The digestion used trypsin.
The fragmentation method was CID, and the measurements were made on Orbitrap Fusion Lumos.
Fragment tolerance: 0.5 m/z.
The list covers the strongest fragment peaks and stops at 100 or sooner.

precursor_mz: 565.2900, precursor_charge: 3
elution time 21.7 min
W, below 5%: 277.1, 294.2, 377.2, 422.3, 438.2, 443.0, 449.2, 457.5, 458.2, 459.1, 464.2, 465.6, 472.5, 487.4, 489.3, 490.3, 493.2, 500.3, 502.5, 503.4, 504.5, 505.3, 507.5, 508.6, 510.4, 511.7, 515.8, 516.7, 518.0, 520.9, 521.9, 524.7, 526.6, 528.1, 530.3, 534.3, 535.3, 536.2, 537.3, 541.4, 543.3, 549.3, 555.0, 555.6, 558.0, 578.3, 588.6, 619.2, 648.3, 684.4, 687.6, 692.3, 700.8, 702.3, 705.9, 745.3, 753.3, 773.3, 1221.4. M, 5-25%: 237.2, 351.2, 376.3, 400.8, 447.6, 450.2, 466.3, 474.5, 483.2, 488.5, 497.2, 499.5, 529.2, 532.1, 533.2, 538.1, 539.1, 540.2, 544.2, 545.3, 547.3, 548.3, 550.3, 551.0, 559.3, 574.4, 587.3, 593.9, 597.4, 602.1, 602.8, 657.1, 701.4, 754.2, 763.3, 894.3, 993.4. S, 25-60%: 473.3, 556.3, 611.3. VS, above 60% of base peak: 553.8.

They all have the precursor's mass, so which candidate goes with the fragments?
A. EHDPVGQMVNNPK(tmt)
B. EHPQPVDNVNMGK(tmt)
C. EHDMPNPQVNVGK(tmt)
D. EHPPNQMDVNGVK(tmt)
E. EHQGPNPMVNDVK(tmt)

A
Match counts for b and y ions: 20 for A, 6 for B, 6 for C, 4 for D and 3 for E.

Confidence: 99%
What each peak is: y1 376.3 | y2 473.3 | y2^2+ 237.2 | y3 587.3 | y4 701.4 | y6^2+ 466.3 | b5 578.3 | b7 763.3 | b8 894.3 | b9 993.4 | b9^2+ 497.2 | b10^2+ 553.8 | b11 1221.4 | b11^2+ 611.3 | b9-18^2+ 488.5 | a5 or y8-17^2+ 550.3 | y1 M+1 377.2 | y2 M+1 474.5 | y4 M+1 702.3